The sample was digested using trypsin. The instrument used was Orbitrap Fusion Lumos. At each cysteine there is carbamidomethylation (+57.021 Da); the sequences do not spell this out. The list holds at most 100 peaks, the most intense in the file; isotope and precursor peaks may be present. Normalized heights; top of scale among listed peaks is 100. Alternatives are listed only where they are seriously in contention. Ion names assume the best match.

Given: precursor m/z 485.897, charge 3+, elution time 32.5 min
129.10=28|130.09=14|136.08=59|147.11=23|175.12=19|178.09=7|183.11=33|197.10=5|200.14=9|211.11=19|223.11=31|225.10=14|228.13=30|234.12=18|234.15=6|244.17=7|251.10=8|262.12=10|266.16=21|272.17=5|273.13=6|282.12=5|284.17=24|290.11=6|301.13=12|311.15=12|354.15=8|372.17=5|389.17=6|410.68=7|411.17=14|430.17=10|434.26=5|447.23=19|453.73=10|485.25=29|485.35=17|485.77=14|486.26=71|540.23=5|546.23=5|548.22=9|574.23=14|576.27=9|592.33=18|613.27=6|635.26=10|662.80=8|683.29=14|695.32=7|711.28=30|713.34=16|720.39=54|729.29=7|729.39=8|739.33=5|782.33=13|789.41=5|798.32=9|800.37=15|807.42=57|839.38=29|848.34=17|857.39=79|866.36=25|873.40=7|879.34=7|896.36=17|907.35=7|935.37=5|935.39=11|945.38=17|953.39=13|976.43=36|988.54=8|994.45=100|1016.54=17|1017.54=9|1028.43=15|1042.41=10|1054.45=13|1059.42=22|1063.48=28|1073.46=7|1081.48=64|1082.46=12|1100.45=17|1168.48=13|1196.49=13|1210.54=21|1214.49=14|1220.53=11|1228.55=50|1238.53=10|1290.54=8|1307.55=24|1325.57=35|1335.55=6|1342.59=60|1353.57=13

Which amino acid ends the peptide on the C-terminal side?
Lysine (K).

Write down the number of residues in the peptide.
The peptide is 12 residues long.

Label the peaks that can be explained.
y1: 147.11
y2: 284.17
y3: 447.23
y4: 576.27
y5: 713.34
y6: 800.37
y7: 857.39
y8: 994.45
y9: 1081.48
y10: 1228.55
y11: 1342.59
b2: 228.13
y1-H2O: 129.10
y1-NH3: 130.09
y2-H2O: 266.16
y5-H2O: 695.32
y7-H2O: 839.38
y9-H2O: 1063.48
y10-H2O: 1210.54
y11-NH3: 1325.57
y11-H2O 2+: 662.80
b2-NH3: 211.11
a2: 200.14
int. SH-CO: 197.10
int. SH: 225.10
int. NF-CO: 234.12
int. NF: 262.12
int. YH-CO: 273.13
int. SHG: 282.12
int. YH: 301.13
int. FSH-H2O: 354.15
int. FSH: 372.17
int. HEY: 430.17
imm Y: 136.08

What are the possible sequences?
LNFSHGSHEYHK (high)
Likely interfering peptide: YSGAGTSLSK, charge 2, m/z 485.75; its peaks: y2 234.15, b2 251.10, y4 434.26, y6 592.33, y8 720.39, y9 807.42